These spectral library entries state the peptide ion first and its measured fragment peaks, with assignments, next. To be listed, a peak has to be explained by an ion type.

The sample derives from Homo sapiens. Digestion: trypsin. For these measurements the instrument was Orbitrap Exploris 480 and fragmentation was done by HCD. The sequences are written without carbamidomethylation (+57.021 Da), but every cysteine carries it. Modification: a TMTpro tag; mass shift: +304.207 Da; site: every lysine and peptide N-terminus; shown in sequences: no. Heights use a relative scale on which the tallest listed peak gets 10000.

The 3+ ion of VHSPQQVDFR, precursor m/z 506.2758
110.071 / 7483 imm. H
120.081 / 1000 imm. F
157.097 / 356 int. SP-CO
158.092 / 625 y1-NH3
175.118 / 1869 y1
185.091 / 513 int. SP
198.123 / 666 int. PQ-CO
225.097 / 546 int. HS
226.118 / 1512 int. PQ
271.174 / 2869 b2++
305.161 / 920 y2-NH3
305.214 / 5332 tag ion
305.685 / 794 b3-H2O++
314.690 / 920 b3++
322.187 / 10000 y2
354.175 / 615 int. PQQ
354.210 / 260 b4-H2O++
363.216 / 515 b4++
376.287 / 2028 a1
404.282 / 7989 b1
418.240 / 467 b5-H2O++
427.244 / 265 b5++
436.714 / 341 y7-NH3++
437.214 / 728 y3
445.228 / 343 y7++
453.244 / 323 int. PQQV
513.345 / 876 a2
536.282 / 697 y4
541.341 / 2418 b2
548.268 / 274 y9-H2O++
568.270 / 628 int. PQQVD
589.315 / 273 b8-H2O++
600.377 / 923 a3
610.360 / 413 b3-H2O
628.373 / 1624 b3
647.312 / 502 y5-NH3
664.340 / 2254 y5
775.371 / 1640 y6-NH3
792.398 / 2141 y6
872.421 / 273 y7-NH3
889.450 / 3741 y7
958.470 / 350 y8-H2O
976.481 / 1023 y8
ID confidence: 0.99

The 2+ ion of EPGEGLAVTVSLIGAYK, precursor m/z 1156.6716
136.076 / 1527 imm. Y
201.123 / 613 int. VT
284.124 / 730 int. PGE
305.214 / 2531 tag ion
341.146 / 616 int. PGEG
406.261 / 1682 a1
434.256 / 10000 b1
451.319 / 5000 y1
525.266 / 1286 int. PGEGLA
588.332 / 674 b3
614.382 / 2969 y2
685.419 / 1564 y3
689.380 / 580 a4
717.373 / 1673 b4
742.441 / 7005 y4
774.393 / 1499 b5
855.525 / 2818 y5
859.487 / 545 a6
887.478 / 2300 b6
958.515 / 3564 b7
968.609 / 1095 y6
1055.640 / 3247 y7
1057.585 / 2643 b8
1147.665 / 512 p-H2O++
1154.710 / 1273 y8
1158.632 / 1617 b9
1239.692 / 981 b10-H2O
1255.756 / 1942 y9
1257.704 / 1031 b10
1326.719 / 769 b11-H2O
1344.729 / 909 b11
1354.834 / 735 y10
1425.861 / 982 y11
1439.802 / 862 b12-H2O
1570.904 / 648 b13
1595.977 / 672 y13
1879.084 / 1432 y16
ID confidence: 0.99

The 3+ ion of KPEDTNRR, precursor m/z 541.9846
112.087 / 746 imm. R-NH3
157.108 / 545 y1-H2O
158.092 / 591 y1-NH3
175.118 / 10000 y1
273.658 / 933 y4++
305.214 / 677 tag ion
369.261 / 1464 b1++
529.282 / 654 y4-NH3
535.981 / 788 p-H2O+++
536.311 / 1656 p-NH3+++
539.822 / 1075 b4++
546.309 / 1782 y4
647.362 / 393 b6++
661.333 / 396 y5
713.319 / 790 int. PEDTNR
737.515 / 528 b1
869.419 / 486 y7-H2O
870.408 / 845 y7-NH3
887.430 / 938 y7
ID confidence: 0.98

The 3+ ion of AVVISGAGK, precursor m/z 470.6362
117.066 / 276 int. SG-CO
145.061 / 977 int. SG
173.128 / 142 int. IS-CO
183.113 / 437 int. IS-H2O
201.123 / 282 int. IS
216.097 / 258 int. SGA
254.674 / 231 y2++
290.193 / 182 y3++
305.213 / 529 tag ion
348.256 / 299 a1
376.251 / 2019 b1
447.323 / 374 a2
451.319 / 1914 y1
475.319 / 6582 b2
508.340 / 5493 y2
546.392 / 481 a3
574.387 / 10000 b3
579.378 / 1053 y3
636.399 / 1495 y4
659.476 / 216 a4
687.471 / 1075 b4
705.420 / 169 y5-H2O
723.430 / 1663 y5
774.503 / 242 b5
813.513 / 223 b6-H2O
831.524 / 288 b6
ID confidence: 0.99